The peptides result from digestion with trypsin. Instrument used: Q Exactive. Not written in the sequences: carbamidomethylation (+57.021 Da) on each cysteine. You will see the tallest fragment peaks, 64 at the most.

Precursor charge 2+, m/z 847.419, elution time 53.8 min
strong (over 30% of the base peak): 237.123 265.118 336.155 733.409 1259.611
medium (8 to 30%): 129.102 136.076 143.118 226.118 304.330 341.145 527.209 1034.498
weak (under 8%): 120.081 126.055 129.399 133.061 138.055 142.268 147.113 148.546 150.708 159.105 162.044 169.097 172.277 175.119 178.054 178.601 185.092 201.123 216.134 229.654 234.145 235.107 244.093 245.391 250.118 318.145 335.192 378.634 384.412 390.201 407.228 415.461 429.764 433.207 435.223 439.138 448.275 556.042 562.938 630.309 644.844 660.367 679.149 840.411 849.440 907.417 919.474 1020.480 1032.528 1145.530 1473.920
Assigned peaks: 147.113 is y1 +K | 234.145 is y2 +S | 335.192 is y3 +T | 448.275 is y4 +I | 733.409 is y7 +PTS | 919.474 is y9 +AD | 1034.498 is y10 +D | 1259.611 is y12 +PQ | 630.309 is y12^2 | 265.118 is b2 +TY | 336.155 is b3 +A | 435.223 is b4 +V | 129.102 is y1-H2O | 216.134 is y2-H2O | 1145.530 is y11-NH3 | 318.145 is b3-H2O | 237.123 is a2 | 407.228 is a4 | 201.123 is internal SI | 226.118 is internal PQ | 235.107 is internal YA | 244.093 is internal QD | 341.145 is internal PQD | 527.209 is internal PQDAD | 136.076 is imm Y
Top candidate: TYAVPQDADPTSITSK
Confidence in the match: confident, 99%
PTMs: none | Formula: C73H116N18O28 | Intensity explained: 81% | Cleavages seen: 10 of 15 | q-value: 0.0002 | Measured neutral mass: 1692.823 Da | Residues the ladder does not order: T1-Y2, P5-Q6, A8-D9, P10-S12